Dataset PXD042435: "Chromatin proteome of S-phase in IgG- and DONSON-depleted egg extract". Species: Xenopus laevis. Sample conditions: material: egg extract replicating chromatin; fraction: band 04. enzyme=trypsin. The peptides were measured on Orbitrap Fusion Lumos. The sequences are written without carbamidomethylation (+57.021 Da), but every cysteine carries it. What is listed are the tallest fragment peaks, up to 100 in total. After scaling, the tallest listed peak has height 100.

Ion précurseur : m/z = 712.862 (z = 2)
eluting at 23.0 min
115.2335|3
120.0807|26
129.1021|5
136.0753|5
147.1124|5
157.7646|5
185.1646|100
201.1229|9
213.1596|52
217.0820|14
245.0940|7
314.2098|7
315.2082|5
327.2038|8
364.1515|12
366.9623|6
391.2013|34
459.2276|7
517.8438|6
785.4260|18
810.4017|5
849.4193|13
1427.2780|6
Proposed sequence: LVTDFPTLM(ox)PM(ox)K (confidence 0.90)
PTMs: oxidation on M9 and oxidation on M11
Chemical formula: C64H105N13O19S2
Monoisotopic mass: 1423.7091 Da
Bonds covered: 5 of 11
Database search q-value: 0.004
Protein match: MGC83295 protein (nup205.S, Q642R6)
Observed mass: 1423.709 Da
Fragment ions: [(185.16, "a2"), (213.16, "b2"), (391.20, "y3"), (120.08, "imm F"), (785.43, "y7-CH4SO"), (217.08, "TD internal"), (849.42, "y7"), (364.15, "TDF internal"), (201.12, "VT internal"), (327.20, "y3-CH4SO"), (314.21, "b3"), (245.09, "M(ox)P internal"), (459.23, "PTLM(ox) internal"), (129.10, "y1-H2O"), (147.11, "y1")]